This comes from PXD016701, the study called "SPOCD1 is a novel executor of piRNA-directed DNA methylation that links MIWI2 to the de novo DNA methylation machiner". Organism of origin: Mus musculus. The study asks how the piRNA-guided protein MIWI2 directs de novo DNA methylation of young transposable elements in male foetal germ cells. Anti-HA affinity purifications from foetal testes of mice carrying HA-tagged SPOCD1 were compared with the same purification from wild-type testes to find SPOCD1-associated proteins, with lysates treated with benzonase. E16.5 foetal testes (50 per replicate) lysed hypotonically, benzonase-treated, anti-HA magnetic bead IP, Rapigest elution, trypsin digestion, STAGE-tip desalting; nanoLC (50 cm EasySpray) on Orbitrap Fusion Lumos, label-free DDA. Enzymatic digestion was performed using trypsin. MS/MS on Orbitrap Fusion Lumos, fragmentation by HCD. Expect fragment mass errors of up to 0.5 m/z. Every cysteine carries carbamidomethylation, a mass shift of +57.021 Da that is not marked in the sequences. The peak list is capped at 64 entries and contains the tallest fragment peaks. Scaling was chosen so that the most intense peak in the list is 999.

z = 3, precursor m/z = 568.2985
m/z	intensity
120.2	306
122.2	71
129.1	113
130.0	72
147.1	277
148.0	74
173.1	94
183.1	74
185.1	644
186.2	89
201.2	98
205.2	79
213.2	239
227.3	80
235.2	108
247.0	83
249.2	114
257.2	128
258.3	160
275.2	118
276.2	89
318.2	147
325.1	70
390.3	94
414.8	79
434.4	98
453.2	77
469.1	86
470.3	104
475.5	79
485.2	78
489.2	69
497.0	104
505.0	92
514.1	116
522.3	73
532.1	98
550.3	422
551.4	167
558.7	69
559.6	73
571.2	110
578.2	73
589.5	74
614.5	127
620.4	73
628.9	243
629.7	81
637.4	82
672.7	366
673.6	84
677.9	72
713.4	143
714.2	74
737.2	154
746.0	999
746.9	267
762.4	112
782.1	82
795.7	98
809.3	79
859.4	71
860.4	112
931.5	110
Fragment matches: 147.1 y1 | 275.2 y2 | 390.3 y3 | 578.2 y9++ | 628.9 y10++ | 672.7 y11++ | 746.0 y12++ | 795.7 y13++ | 213.2 b2 | 129.1 y1-H2O | 257.2 y2-H2O | 185.1 a2 | 505.0 y8++ or y4 | 120.2 F immonium
Putative IDs:
1. LVFSTFSLFRDDQK, 0.99
Source protein: Steroid 17-alpha-hydroxylase/17,20 lyase (Cyp17a1, P27786) | Protein positions: 127-140 | Taxon: Mus musculus | Order not shown by the fragments: F6-D11